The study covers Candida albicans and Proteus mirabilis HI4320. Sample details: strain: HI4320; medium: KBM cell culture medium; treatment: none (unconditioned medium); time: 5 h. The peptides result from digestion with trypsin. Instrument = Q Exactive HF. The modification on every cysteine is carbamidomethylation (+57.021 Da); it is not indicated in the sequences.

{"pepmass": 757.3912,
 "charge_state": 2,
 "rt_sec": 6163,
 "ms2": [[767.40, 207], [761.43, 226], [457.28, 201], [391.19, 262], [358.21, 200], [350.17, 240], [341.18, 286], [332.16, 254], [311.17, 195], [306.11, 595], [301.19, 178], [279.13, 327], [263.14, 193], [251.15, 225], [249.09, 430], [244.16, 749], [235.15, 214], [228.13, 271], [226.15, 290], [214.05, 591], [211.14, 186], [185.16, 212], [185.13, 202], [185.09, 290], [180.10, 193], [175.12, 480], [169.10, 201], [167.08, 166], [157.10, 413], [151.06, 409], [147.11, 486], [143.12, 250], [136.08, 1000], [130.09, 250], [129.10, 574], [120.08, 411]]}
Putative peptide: TM(+15.99)GLTNLYFVNPK [very high]
Modifications: oxidation on M2
Molecular formula: C69H108N16O20S
Precursor error: +2.1 ppm
Share of listed intensity explained: 56%
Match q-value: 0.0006
From protein: tRNA (cytidine/uridine-2'-O-)-methyltransferase TrmJ (trmJ, B4EZV0)
Residues: 27-39
Neutral mass: 1512.768 Da
Residues whose order the peaks leave open: T1-M2, L4-L7, Y8-F9
Peak identities: [(120.08, "F immonium"), (129.10, "y1-H2O"), (130.09, "y1-NH3"), (136.08, "Y immonium"), (147.11, "y1"), (185.09, "b2-CH4SO"), (226.15, "y2-H2O"), (228.13, "int NL"), (244.16, "y2"), (249.09, "b2"), (306.11, "b3"), (311.17, "int VNP"), (341.18, "y3-NH3"), (358.21, "y3"), (391.19, "int NLY"), (457.28, "y4"), (767.40, "y6")]